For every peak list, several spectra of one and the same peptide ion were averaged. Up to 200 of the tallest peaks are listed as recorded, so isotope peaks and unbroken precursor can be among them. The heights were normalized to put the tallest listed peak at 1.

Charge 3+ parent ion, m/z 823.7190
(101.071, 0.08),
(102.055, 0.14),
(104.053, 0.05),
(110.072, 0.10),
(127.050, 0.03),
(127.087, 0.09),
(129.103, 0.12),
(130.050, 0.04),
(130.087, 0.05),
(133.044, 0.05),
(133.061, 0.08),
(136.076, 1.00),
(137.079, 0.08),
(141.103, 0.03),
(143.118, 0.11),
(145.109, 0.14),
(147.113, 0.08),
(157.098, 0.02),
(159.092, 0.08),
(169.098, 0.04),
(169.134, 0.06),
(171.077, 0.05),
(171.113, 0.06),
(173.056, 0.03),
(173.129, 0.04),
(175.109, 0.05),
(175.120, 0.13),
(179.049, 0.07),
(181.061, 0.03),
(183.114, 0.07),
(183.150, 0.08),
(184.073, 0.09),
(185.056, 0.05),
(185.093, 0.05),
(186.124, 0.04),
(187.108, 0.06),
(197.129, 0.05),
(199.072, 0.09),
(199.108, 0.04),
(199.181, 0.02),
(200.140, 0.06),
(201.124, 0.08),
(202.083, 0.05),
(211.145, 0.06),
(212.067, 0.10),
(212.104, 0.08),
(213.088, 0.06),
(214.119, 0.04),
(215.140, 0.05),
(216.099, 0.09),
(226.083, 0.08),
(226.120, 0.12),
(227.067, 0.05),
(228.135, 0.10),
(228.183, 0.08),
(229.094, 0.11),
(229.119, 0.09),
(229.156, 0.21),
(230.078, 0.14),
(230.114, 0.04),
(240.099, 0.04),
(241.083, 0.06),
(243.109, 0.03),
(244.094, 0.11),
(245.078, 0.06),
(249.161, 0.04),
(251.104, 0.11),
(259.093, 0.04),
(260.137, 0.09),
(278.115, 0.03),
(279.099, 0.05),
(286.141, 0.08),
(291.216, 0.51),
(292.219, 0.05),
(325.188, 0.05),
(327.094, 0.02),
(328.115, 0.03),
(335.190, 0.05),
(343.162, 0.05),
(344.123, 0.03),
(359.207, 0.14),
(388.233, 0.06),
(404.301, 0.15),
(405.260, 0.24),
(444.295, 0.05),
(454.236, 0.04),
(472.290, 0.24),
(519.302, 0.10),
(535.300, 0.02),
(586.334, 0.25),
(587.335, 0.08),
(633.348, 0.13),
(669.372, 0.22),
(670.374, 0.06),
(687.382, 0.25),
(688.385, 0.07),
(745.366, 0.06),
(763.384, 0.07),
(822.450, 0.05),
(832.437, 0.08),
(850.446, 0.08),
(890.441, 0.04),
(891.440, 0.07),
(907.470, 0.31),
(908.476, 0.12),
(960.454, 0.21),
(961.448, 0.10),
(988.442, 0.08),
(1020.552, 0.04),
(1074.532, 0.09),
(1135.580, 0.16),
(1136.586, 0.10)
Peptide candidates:
#1 [iTRAQ4plex]-DVLNTYGIDYLS[Phospho]EENNNK[iTRAQ4plex] [95%]
Modified residues: an iTRAQ 4-plex tag on the N-terminus, phosphorylation on S12 and an iTRAQ 4-plex tag on K18
Molecular formula: C98[13C]6H162N25[15N]2O40P
Theoretical neutral mass: 2468.1352 Da
Share of listed intensity explained: 62%
Bonds covered: 14 of 17
Stretches of unproven order: Y10-S12
Fragment ions:
102.055  imm E
136.076  imm Y
137.079  imm Y M+1
143.118  int(GI-CO)
145.109  tag ion
171.113  int(GI)
200.140  int(LN-CO)
201.124  int(ID-CO)
216.099  int(NT)
226.083  int(EN-H2O)
228.135  int(LN)
229.094  int(NN)
229.119  int(ID)
241.083  int(EE-H2O)
244.094  int(EN)
251.104  int(DY-CO)
259.093  int(EE)
260.137  b1
279.099  int(DY)
286.141  int(GID)
291.216  y1
292.219  y1 M+1
359.207  b2
388.233  y2-NH3
405.260  y2
444.295  a3
472.290  b3
519.302  y3
586.334  b4
587.335  b4 M+1
633.348  y4
669.372  b5-H2O
670.374  b5-H2O M+1
687.382  b5
688.385  b5 M+1
745.366  y5-NH3
822.450  a6
832.437  b6-H2O
850.446  b6
890.441  b7-NH3
891.440  y6
907.470  b7
908.476  b7 M+1
960.454  y7-H3PO4
961.448  y7-H3PO4 M+1
1020.552  b8
1135.580  b9
1136.586  b9 M+1

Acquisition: The biological source of the sample is Plasmodium falciparum. Fragmentation was carried out by HCD.